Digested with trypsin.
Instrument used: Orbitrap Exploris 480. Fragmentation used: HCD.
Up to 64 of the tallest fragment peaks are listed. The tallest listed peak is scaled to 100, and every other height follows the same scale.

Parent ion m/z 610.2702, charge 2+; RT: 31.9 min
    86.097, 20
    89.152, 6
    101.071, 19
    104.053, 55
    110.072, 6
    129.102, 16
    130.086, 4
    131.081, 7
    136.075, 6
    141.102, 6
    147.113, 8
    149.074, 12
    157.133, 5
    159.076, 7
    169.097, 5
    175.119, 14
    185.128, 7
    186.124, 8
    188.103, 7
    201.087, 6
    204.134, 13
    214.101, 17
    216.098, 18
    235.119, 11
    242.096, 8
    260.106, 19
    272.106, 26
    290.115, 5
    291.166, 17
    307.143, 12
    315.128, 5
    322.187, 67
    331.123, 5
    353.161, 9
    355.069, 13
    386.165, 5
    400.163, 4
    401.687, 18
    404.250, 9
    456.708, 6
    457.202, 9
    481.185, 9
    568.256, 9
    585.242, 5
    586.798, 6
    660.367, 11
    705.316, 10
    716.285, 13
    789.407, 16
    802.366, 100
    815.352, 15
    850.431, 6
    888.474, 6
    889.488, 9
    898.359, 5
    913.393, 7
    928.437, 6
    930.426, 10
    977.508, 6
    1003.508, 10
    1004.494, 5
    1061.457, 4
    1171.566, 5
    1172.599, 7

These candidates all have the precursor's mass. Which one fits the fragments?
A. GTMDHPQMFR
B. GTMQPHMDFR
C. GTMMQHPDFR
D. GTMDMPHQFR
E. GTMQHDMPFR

Best fit: B
In terms of matched b and y ions, the counts are 7 for A, 12 for B, 7 for C, 7 for D and 9 for E.

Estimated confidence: very high, 99%
Interpreted peaks: 101.071: immonium Q | 104.053: immonium M | 110.072: immonium H | 131.081: a2 | 159.076: b2 | 175.119: y1 | 235.119: internal-PH | 260.106: internal-MQ | 272.106: b3-H2O | 290.115: b3 | 322.187: y2 | 353.161: y5++ | 400.163: b4-H2O | 401.687: y6++ | 456.708: y7-H2O++ | 457.202: y7-NH3++ | 481.185: internal-PHMD | 568.256: y4 | 705.316: y5 | 802.366: y6 | 898.359: b8 | 913.393: y7-NH3 | 930.426: y7 | 1061.457: y8
Likely also present: NTDVEGSDIIR, 2+, precursor 609.80. Ions: 216.098: b2 | 331.123: b3 | 660.367: y6 | 789.407: y7 | 888.474: y8 | 1003.508: y9